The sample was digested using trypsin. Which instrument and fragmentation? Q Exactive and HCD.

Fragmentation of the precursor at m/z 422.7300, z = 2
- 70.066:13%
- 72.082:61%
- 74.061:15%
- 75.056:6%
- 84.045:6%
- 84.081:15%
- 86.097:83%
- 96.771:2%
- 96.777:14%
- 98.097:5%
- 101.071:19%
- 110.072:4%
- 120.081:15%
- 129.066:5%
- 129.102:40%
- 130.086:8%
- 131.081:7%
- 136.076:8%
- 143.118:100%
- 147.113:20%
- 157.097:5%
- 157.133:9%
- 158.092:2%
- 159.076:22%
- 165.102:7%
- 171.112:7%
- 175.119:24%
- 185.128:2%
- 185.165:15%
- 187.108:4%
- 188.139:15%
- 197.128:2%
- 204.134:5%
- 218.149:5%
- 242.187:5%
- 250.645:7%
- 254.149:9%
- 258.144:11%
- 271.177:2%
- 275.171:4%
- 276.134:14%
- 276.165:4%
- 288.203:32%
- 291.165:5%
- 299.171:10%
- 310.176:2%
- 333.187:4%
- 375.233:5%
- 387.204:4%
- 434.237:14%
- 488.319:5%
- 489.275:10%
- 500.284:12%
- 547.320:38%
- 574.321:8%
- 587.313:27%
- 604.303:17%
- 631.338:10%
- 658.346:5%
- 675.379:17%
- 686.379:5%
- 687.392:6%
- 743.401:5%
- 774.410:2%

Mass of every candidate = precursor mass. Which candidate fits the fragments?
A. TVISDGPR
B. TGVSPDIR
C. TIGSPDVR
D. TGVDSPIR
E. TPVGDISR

TGVSPDIR, listed as B.

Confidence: 99%
Fragment matches: 86.097 (imm L/I), 72.082 (imm V), 288.203 (y2+), 587.313 (y5+), 175.119 (y1+), 159.076 (b2+), 74.061 (a1+), 70.066 (imm P), 500.284 (y4+), 258.144 (b3+), 250.645 (y4++), 131.081 (a2+), 743.401 (y7+), 686.379 (y6+), 271.177 (y2-NH3+), 158.092 (y1-NH3+)